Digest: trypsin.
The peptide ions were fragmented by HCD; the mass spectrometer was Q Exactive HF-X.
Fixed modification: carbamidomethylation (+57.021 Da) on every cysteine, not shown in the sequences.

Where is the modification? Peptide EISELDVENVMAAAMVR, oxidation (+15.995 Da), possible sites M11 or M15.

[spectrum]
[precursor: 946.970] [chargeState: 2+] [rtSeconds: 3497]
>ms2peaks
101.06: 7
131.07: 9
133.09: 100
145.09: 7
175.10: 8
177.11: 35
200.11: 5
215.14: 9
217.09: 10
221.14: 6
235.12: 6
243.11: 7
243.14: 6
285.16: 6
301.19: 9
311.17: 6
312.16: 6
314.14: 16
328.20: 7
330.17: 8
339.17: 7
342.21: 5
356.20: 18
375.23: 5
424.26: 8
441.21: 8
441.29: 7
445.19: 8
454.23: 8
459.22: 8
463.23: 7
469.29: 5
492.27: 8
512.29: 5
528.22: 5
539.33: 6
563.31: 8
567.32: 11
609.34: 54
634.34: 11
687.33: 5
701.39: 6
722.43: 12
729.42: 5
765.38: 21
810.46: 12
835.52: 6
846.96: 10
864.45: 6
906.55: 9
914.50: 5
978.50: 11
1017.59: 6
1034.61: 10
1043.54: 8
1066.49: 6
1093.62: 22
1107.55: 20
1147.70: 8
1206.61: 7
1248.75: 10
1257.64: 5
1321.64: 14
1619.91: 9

The modification sits at M15, so the peptide is EISELDVENVMAAAM[Oxidation]VR. Modification at M15 explains y4 at 492.27, y5 at 563.31 and y6 at 634.34; modification at M11 does not.

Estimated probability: 99%
Ions assigned:
765.38  y7
1107.55  y10
1321.64  y12
978.50  y9
634.34  y6
215.14  a2
459.22  b4
441.21  b4-H2O
492.27  y4
330.17  b3
1043.54  y10-CH4SO
563.31  y5
1206.61  y11
864.45  y8
701.39  y7-CH4SO
312.16  b3-H2O
243.14  b2
687.33  b6
914.50  y9-CH4SO
1257.64  y12-CH4SO
Further peaks fit a co-eluting peptide: AGAPTDMTIQALLPHLDK [z=2] - b3 200.11, y3 375.23, y4 512.29, y5 609.34, y6 722.43, y7 835.52, y8 906.55, y9 1034.61, y10 1147.70, y11 1248.75